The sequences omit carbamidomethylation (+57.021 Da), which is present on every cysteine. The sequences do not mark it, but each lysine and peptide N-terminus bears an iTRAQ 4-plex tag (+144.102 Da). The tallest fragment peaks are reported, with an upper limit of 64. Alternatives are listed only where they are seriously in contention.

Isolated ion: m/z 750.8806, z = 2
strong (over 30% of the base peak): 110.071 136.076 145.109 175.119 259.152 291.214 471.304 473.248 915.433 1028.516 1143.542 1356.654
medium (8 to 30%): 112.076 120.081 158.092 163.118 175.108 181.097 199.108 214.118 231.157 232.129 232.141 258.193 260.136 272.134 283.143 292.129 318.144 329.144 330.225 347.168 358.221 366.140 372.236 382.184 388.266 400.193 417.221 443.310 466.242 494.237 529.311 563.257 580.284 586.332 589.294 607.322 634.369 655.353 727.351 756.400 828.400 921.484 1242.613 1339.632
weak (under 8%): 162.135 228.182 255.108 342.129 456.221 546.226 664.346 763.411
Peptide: NVDLSTFYQNR, probability 99%
Monoisotopic mass: 1499.7490 Da
Explained intensity: 59%
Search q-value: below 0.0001
Order not shown by the fragments: Q9-N10
Fragment assignments: 175.119 -> y1 +R | 417.221 -> y3 +QN | 580.284 -> y4 +Y | 727.351 -> y5 +F | 828.400 -> y6 +T | 915.433 -> y7 +S | 1028.516 -> y8 +L | 1143.542 -> y9 +D | 1242.613 -> y10 +V | 259.152 -> b1 +N | 358.221 -> b2 +V | 473.248 -> b3 +D | 586.332 -> b4 +L | 921.484 -> b7 +STF | 158.092 -> y1-17 | 272.134 -> y2-17 | 400.193 -> y3-17 | 563.257 -> y4-17 | 456.221 -> b3-17 | 655.353 -> b5-18 | 756.400 -> b6-18 | 231.157 -> a1 | 330.225 -> a2 | 292.129 -> internal YQ | 120.081 -> immonium F | 136.076 -> immonium Y | 145.109 -> cleaved tag

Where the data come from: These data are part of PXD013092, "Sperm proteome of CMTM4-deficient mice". The sample was prepared from Mus musculus. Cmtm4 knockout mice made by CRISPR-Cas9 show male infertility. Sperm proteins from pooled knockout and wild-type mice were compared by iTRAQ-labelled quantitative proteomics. Conditions of this sample: material: sperm; itraq mix: Cmtm4 knockout and wild type. Digestion was done with trypsin. Measured on Q Exactive.